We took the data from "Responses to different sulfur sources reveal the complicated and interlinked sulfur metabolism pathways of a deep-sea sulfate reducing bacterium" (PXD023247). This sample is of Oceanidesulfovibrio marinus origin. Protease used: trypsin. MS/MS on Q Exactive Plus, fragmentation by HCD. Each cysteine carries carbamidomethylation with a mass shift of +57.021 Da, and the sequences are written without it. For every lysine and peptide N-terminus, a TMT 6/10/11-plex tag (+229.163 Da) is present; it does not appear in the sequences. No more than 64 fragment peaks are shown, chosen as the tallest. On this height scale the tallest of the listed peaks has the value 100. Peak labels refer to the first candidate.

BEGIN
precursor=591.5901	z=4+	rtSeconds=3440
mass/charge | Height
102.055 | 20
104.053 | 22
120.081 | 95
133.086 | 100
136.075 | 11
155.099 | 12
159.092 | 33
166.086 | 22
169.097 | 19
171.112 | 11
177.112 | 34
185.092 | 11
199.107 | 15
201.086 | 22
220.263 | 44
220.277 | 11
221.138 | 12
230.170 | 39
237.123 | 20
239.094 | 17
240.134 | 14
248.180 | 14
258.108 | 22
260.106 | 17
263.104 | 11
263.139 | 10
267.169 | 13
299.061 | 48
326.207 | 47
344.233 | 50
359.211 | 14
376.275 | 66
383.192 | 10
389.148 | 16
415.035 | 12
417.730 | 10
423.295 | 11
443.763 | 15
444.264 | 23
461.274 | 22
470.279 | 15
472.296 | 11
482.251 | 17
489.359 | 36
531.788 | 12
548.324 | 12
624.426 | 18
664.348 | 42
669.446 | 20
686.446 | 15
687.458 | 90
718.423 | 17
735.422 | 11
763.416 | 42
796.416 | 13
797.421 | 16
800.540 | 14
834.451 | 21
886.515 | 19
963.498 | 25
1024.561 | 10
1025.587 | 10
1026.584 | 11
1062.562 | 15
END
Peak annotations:
  376.28 y1
  489.36 y2
  687.46 y4
  344.23 y4++
  800.54 y5
  664.35 b4
  763.42 b5
  834.45 b6
  963.50 b7
  1062.56 b8
  669.45 y4-H2O
  735.42 a5
  389.15 int MQE
  102.06 E immonium
  104.05 M immonium
  136.08 Y immonium
  230.17 whole tag
Sequence: YVDGVAEVMQEILPTLK (prob. 99%)
Elemental formula: C102[13C]8H181N21[15N]2O31S | Error: +3.8 ppm | Share of listed intensity explained: 35% | Cleavages seen: 9 of 16 | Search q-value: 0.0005 | Species: Oceanidesulfovibrio marinus | Measured neutral mass: 2362.331 Da